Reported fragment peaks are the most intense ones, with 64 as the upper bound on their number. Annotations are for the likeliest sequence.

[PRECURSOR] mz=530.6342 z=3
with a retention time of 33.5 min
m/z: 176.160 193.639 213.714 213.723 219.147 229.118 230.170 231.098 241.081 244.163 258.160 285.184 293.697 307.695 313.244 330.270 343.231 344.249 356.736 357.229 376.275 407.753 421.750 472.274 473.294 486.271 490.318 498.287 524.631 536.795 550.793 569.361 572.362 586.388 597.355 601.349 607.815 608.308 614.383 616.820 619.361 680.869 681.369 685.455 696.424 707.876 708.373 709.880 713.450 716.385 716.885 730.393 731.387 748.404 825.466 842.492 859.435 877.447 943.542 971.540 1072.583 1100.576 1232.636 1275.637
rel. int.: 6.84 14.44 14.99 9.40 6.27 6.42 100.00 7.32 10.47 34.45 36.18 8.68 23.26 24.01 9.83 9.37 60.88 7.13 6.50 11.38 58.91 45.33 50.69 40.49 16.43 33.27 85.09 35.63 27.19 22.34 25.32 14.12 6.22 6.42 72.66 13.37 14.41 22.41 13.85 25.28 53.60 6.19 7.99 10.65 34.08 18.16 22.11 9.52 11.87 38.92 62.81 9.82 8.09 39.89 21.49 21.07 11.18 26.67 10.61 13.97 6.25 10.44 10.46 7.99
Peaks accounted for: 193.64 b1++ | 229.12 internal-EV | 230.17 intact tag | 258.16 b2++ | 307.70 b3++ | 357.23 b4++ | 376.28 y1 | 421.75 b5++ | 473.29 y2-NH3 | 486.27 b6++ | 490.32 y2 | 498.29 b2-NH3 | 524.63 precursor-H2O+++ | 550.79 b7++ | 586.39 a3 | 597.36 b3-NH3 | 601.35 y3-H2O | 607.82 b8++ | 614.38 b3 | 619.36 y3 | 685.46 a4 | 696.42 b4-NH3 | 713.45 b4 | 730.39 y4-H2O | 731.39 y4-H2O 13C | 748.40 y4 | 825.47 b5-NH3 | 842.49 b5 | 859.44 y5-H2O | 877.45 y5 | 943.54 a6 | 971.54 b6 | 1072.58 a7 | 1100.58 b7
Leading candidate: (+229.16)-REVVEEENK(+229.16)
Confidence in the match: confident
Alternative assignments: n/a
PTMs: a TMT 6/10/11-plex tag on the N-terminus and a TMT 6/10/11-plex tag on K9
Precursor mass error: -1.2 ppm
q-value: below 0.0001
Organism: Equus caballus
Order taken from the database: none

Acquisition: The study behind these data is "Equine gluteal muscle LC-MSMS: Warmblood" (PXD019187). organism=Equus caballus. Sample conditions: strain: Warmblood; material: gluteus medius muscle; mixed groups: myofibrillar myopathy and control horses in one TMT10 set; extract: RIPA buffer protein extract, tryptic peptides. The protease here was trypsin. For these measurements the instrument was Q Exactive HF.